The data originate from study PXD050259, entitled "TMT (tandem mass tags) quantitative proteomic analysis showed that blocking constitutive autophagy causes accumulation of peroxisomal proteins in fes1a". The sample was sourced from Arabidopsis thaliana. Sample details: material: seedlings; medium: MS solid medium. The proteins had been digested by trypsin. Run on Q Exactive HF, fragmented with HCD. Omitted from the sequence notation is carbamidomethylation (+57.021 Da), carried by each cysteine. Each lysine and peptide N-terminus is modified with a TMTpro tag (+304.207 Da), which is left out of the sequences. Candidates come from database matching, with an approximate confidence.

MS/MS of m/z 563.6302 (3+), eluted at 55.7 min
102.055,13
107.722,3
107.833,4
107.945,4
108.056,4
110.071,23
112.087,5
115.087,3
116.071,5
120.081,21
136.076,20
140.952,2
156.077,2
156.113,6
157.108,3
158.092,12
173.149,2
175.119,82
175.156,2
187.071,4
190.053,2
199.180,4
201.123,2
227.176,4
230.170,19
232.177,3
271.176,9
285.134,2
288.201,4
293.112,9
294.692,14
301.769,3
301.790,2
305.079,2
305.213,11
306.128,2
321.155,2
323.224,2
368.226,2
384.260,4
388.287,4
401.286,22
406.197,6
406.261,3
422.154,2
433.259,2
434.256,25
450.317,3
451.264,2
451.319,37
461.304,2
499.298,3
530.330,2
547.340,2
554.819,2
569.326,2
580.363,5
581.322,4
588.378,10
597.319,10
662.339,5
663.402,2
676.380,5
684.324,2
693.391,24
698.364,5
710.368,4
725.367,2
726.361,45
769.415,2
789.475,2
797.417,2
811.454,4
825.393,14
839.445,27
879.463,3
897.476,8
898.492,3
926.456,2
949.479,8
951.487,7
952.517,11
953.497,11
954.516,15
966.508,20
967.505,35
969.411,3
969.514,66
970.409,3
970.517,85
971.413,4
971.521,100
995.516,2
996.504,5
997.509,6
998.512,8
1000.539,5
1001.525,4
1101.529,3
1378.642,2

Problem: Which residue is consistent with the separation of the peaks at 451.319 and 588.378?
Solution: Between the peaks lies a gap of 137.059, matching histidine (H), for which the residue mass is 137.059.

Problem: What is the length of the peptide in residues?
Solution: Residues: 8.

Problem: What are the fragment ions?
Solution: 451.319 = y1 | 588.378 = y2 | 294.692 = y2^2 | 368.226 = y3^2 | 434.256 = b1 | 581.322 = b2 | 710.368 = b3 | 825.393 = b4 | 406.261 = a1 | 102.055 = immonium E | 110.071 = immonium H | 120.081 = immonium F | 305.213 = intact tag

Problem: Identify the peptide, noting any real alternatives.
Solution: EFEDEFHK
P(correct): 0.99

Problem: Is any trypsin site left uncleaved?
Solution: No missed sites.

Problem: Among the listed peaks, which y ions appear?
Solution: y1, y2 and y3.

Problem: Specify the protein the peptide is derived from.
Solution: Peptidyl-prolyl cis-trans isomerase CYP71 (CYP71, Q8W4D0), residues 545 to 552 (not unique: other genes encoding it, 3).

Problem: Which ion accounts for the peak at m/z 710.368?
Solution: m/z: 710.368 | Ion: b3 | Description: the first 3 residues (EFE), charge 1+